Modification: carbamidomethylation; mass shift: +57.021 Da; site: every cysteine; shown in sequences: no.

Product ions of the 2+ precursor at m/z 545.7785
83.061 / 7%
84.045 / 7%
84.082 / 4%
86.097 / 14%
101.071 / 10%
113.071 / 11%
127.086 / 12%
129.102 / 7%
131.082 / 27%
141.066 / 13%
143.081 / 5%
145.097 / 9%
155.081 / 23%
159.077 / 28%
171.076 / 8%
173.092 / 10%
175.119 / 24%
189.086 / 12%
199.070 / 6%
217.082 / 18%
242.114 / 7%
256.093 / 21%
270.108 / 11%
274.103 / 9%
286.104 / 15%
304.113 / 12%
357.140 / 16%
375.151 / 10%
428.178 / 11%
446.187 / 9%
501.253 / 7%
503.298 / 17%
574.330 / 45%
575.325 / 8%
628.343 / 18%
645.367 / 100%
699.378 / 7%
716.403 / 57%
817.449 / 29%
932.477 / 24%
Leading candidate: DTGTNVSLAGR
Chance of being right: 85%
PTMs: none
Formula: C43H75N15O18
Calculated mass: 1089.5415 Da
Precursor error: +0.9 ppm
Share of listed intensity explained: 35%
Bonds covered: 5 of 10
Neutral mass: 1089.542 Da
Residues the ladder does not order: D1-T2, N5-V6, S7-G10
Annotation: imm. L/I at 86.10 | y1+ at 175.12 | a2+ at 189.09 | b2-H2O+ at 199.07 | b2+ at 217.08 | b3-H2O+ at 256.09 | b3+ at 274.10 | b4-H2O+ at 357.14 | b4+ at 375.15 | y5+ at 503.30 | y7-NH3+ at 699.38 | y7+ at 716.40 | y8+ at 817.45

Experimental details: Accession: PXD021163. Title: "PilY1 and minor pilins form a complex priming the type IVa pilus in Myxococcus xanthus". Sample: Myxococcus xanthus DK 1622. Sample conditions: strain: DK1622 derivative. The digesting enzyme was trypsin. MS instrument: Q Exactive.